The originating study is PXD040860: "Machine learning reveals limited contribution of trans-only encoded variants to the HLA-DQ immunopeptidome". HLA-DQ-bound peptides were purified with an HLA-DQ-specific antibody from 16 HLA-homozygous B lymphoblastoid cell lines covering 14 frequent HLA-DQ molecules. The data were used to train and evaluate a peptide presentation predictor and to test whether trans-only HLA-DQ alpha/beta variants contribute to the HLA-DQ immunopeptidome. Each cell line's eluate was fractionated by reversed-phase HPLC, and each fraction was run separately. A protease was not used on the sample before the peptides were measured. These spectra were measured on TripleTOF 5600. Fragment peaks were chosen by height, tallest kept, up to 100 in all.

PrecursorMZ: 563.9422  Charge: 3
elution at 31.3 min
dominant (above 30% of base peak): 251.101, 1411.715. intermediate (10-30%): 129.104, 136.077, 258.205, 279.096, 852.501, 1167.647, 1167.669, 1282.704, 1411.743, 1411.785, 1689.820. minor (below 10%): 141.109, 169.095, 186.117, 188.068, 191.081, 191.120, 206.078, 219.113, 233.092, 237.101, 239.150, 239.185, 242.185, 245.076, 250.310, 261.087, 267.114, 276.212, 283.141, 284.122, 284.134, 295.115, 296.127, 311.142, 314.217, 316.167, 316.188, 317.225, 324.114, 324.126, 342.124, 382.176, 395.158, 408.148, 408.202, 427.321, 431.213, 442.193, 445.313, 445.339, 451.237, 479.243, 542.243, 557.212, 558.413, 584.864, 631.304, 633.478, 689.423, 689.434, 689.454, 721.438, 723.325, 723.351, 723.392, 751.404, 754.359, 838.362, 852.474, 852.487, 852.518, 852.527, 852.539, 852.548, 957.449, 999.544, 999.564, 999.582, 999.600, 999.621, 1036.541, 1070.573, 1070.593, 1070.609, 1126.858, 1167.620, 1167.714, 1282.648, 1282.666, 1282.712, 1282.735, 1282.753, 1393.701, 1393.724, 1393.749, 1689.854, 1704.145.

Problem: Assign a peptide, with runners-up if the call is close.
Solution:
1. DYEDPAFYMLKGKL (prob. 99%)

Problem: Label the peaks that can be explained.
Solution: 136.077 is Y immonium, 169.095 is int(PA), 191.120 is int(AF-CO), 219.113 is int(AF), 242.185 is y2-H2O, 245.076 is int(ED), 251.101 is a2, 261.087 is b2-H2O, 267.114 is int(YM-CO), 279.096 is b2, 283.141 is int(FY-CO), 284.122 is int(DPA), 295.115 is int(YM), 311.142 is int(FY), 314.217 is int(KGK), 316.167 is int(PAF), 317.225 is y3, 324.114 is int(EDP-H2O), 342.124 is int(EDP), 382.176 is int(AFY), 408.148 is b3, 408.202 is int(YML), 445.313 is y4, 558.413 is y5, 689.434 is y6, 723.351 is int(PAFYML), 852.501 is y7, 999.564 is y8, 1070.609 is y9, 1167.669 is y10, 1282.704 is y11, 1393.724 is y12-H2O, 1411.715 is y12, 1689.820 is parent

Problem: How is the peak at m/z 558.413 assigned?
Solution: m/z 558.413 corresponds to y5, i.e. the last 5 residues (LKGKL), charge 1+.